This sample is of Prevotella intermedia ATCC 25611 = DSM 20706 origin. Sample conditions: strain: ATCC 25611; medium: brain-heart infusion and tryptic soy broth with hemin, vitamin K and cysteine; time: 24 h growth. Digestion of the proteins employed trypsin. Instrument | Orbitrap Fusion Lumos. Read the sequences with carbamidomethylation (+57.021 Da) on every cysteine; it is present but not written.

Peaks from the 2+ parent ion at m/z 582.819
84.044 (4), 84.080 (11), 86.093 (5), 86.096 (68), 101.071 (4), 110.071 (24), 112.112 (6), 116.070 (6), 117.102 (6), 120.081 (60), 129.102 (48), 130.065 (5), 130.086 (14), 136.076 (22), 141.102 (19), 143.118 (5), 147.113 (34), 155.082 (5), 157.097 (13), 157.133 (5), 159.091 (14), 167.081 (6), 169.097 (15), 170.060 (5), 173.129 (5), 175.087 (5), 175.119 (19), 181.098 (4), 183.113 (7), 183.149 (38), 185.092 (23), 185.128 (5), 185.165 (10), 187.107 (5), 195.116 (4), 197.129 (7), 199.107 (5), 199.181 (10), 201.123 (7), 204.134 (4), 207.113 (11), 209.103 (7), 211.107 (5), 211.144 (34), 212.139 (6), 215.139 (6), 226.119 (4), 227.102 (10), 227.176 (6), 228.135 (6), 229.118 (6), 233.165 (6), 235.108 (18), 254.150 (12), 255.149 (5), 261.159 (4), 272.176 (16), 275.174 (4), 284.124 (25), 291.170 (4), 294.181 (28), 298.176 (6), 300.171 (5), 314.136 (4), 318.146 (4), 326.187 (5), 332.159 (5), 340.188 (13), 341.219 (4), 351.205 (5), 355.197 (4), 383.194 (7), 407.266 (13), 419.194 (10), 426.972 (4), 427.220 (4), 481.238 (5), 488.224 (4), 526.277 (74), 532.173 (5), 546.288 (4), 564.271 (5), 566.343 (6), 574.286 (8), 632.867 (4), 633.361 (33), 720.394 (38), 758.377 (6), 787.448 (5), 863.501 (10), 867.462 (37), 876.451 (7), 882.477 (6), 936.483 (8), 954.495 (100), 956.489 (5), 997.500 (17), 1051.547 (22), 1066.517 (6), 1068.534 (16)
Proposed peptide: LPSFSPELFK
Probability correct: 99%
PTMs: none; Matched intensity: 62%; Backbone bonds with an ion: 8 of 9; From protein: Peptide chain release factor 3 (prfC, A0A2M8TSS5); Residues: 383-392; Neutral mass: 1163.623 Da; Peptide ends: one end was not made by the enzyme
Peak assignments: 84.044 = Imm-E-H2O, 84.080 = Imm-K-NH3, 86.096 = Imm-L/I, 120.081 = Imm-F, 129.102 = y(1)-H2O, 130.086 = y(1)-NH3, 147.113 = y(1), 157.097 = PS-CO internal, 167.081 = PS-H2O internal, 183.149 = a(2), 185.092 = PS internal, 199.107 = PE-CO internal, 207.113 = SF-CO internal, 211.144 = b(2), 227.102 = PE internal, 233.165 = LF-CO internal, 235.108 = SF internal, 261.159 = LF internal, 294.181 = y(2), 298.176 = b(3), 314.136 = SPE internal, 332.159 = PSF internal, 340.188 = PEL internal, 407.266 = y(3), 419.194 = PSFS internal, 427.220 = SPEL internal, 526.277 = y(9)++, 633.361 = y(5), 720.394 = y(6), 758.377 = b(7), 867.462 = y(7), 936.483 = y(8)-H2O, 954.495 = y(8), 1051.547 = y(9)